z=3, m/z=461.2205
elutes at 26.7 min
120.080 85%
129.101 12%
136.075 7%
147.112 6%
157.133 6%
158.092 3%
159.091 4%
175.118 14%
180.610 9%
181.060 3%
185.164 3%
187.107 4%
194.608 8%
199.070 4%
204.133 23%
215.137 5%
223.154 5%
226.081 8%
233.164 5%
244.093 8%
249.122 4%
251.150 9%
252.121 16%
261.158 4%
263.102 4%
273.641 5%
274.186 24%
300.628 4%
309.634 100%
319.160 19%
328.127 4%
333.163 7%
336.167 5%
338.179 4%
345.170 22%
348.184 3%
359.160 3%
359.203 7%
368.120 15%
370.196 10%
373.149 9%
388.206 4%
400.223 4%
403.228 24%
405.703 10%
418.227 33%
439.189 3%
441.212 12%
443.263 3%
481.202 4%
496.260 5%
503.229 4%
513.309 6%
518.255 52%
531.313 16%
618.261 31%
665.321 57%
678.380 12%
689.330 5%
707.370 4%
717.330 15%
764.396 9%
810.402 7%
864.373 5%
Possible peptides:
1. HIHDDVFDEVR - high
Elemental formula: C60H88N18O20 | Monoisotopic mass: 1380.6422 Da | Cleavages seen: 9 of 10 | Taxon: Caenorhabditis elegans | Precursor neutral mass: 1380.640 Da | Residues whose order the peaks leave open: H1-I2
Fragment matches:
* 120.080 = immonium F
* 158.092 = y1-NH3
* 175.118 = y1
* 194.608 = b3^2
* 223.154 = a2
* 251.150 = b2
* 252.121 = b4^2
* 263.102 = int. FD
* 274.186 = y2
* 300.628 = b5-H2O^2
* 309.634 = b5^2
* 333.163 = y5^2
* 368.120 = int. HDD
* 370.196 = b3-H2O
* 388.206 = b3
* 403.228 = y3
* 481.202 = int. IHDD
* 503.229 = b4
* 518.255 = y4
* 618.261 = b5
* 665.321 = y5
* 689.330 = a6
* 717.330 = b6
* 764.396 = y6

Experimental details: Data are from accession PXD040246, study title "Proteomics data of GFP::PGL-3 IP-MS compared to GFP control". Biological source: Caenorhabditis elegans. Sample details: material: embryos; treatment: heat stress (26 °C); extract: GFP-Trap immunoprecipitation. The proteins were cleaved with trypsin. Acquired on Orbitrap Exploris 480 with HCD.